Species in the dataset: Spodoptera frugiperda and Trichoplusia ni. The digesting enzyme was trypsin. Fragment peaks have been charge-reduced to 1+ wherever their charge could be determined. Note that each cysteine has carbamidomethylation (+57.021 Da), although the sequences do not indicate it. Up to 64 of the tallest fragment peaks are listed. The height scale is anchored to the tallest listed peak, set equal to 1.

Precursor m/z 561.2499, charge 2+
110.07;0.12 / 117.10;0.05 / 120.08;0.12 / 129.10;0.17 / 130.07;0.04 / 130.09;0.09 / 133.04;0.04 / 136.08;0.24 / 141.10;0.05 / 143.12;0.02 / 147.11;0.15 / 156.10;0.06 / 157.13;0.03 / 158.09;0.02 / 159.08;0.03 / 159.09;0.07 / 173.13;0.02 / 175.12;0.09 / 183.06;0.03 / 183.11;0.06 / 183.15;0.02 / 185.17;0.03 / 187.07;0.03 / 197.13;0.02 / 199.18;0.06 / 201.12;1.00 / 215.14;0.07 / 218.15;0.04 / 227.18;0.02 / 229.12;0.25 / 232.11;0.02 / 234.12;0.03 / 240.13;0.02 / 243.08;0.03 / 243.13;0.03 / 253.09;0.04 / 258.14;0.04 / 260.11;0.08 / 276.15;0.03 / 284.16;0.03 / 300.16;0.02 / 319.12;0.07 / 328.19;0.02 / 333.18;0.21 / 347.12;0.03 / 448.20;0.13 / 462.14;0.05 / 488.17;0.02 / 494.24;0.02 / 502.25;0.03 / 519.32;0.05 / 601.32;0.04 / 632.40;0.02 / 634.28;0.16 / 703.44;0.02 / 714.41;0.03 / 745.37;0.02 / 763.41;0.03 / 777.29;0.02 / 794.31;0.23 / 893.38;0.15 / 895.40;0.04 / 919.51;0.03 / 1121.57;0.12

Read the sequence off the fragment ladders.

For the precursor at m/z 561.2499 in charge state 2+, the neutral mass is 1120.485 Da.

Beginning at water plus a proton (19.018), read the y ions from the C-terminus:
y1 147.11: +128.09 = K
y2 276.15: +129.04 = E
y3 333.18: +57.03 = G
y4 448.20: +115.02 = D
y5 634.28: +186.08 = W
y6 794.31: +160.03 = C(+57.02)
y7 893.38: +99.07 = V
End of the y ladder to MH+: 228.11 = perhaps D + L/I, or E + V, or M + P (order unknown)

b series (read from the N-terminus; start 1.007, a proton):
b2 229.12: +228.11 = perhaps D + L/I, or E + V, or M + P (order unknown)
b3 328.19: +99.07 = V

Putting the steps together: [228.11 Da]VCWDGEK. This is not a full sequence.

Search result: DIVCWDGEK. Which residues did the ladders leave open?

The gap of 228.11 is DI, calculated 228.111.
Peptide mass: 1120.486 Da (calculated).

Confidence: 0.99
Matched peaks: 147.11 y1; 276.15 y2; 333.18 y3; 448.20 y4; 634.28 y5; 794.31 y6; 893.38 y7; 229.12 b2; 328.19 b3; 129.10 y1-H2O; 130.09 y1-NH3; 258.14 y2-H2O; 777.29 y6-NH3; 201.12 a2; 159.08 internal GE-CO; 187.07 internal GE; 232.11 internal VC-CO; 260.11 internal VC; 319.12 internal CW-CO; 347.12 internal CW; 462.14 internal CWD; 133.04 imm C(cam); 159.09 imm W